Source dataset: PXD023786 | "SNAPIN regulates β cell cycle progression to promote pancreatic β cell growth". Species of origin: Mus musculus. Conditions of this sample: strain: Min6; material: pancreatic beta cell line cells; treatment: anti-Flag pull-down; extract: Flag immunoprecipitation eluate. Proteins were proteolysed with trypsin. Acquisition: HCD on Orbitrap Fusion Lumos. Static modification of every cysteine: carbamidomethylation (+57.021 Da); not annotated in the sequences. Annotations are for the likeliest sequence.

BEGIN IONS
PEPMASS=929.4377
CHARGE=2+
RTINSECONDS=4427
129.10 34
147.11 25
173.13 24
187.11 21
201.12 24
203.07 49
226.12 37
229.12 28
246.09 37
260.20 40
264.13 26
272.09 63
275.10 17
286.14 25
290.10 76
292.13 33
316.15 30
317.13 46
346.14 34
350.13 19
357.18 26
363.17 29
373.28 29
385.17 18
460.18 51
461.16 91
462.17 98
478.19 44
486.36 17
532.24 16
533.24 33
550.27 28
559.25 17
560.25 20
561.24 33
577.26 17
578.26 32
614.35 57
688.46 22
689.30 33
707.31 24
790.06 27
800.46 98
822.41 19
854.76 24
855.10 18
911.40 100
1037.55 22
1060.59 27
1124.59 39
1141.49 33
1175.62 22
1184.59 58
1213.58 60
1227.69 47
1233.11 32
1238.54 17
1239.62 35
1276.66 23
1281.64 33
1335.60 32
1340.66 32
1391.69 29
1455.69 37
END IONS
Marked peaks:
147.11	y1 +K
260.20	y2 +L
373.28	y3 +I
486.36	y4 +L
688.46	y6 +TT
1037.55	y9 +SM[Oxidation]D
1124.59	y10 +S
1239.62	y11 +D
1340.66	y12 +T
1455.69	y13 +D
203.07	b2 +SD
290.10	b3 +S
129.10	y1-18
1060.59	y10-64
1175.62	y11-64
1276.66	y12-64
1391.69	y13-64
272.09	b3-18
385.17	b4-18
316.15	internal DSL
Leading candidate: SDSLDTDSSM[Oxidation]DTTLILK
Posterior probability: 0.99
Could also be: n/a
PTMs: oxidation on M10; Elemental formula: C75H128N18O34S; Intensity explained: 29%; Bonds covered: 12 of 16; Protein match: Centrosomal protein of 170 kDa (Cep170, Q6A065); Position in protein: 870-886; Species: Mus musculus